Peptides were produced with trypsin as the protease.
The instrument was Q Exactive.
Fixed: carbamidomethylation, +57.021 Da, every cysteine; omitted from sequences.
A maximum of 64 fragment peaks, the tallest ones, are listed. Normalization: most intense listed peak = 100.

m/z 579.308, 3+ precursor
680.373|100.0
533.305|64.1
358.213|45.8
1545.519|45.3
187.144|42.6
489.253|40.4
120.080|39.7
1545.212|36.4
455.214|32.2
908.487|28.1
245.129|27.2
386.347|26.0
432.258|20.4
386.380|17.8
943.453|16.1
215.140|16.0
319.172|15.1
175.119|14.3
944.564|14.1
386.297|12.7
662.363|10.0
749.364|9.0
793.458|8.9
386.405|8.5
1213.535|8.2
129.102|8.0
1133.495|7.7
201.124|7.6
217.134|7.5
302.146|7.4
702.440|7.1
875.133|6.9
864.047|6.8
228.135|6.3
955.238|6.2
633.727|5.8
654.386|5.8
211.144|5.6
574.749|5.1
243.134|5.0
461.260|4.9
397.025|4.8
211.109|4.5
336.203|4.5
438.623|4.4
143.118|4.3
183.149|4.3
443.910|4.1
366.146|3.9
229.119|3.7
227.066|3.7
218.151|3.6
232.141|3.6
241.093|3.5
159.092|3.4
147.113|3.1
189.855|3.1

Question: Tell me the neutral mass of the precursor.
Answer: 1734.902 Da, where the mass equals 3 times (m/z − 1.00728).

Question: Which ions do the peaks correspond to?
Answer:
680.37: y(6)+
533.31: y(5)+
358.21: b(3)+
187.14: int. TI-CO
489.25: b(4)+
120.08: Imm-F
455.21: int. PIED
908.49: y(8)+
245.13: b(2)+
432.26: y(4)+
943.45: b(8)+
215.14: int. TI
319.17: y(3)+
175.12: y(1)+
662.36: y(6)-H2O+
793.46: y(7)+
201.12: int. IS
217.13: a(2)+
302.15: y(3)-NH3+
211.14: int. PI
243.13: int. IE
461.26: a(4)+
183.15: int. PI-CO
229.12: int. DI
232.14: y(2)+

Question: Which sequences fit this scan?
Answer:
1. PFLMPIEDIFTISGR | 0.99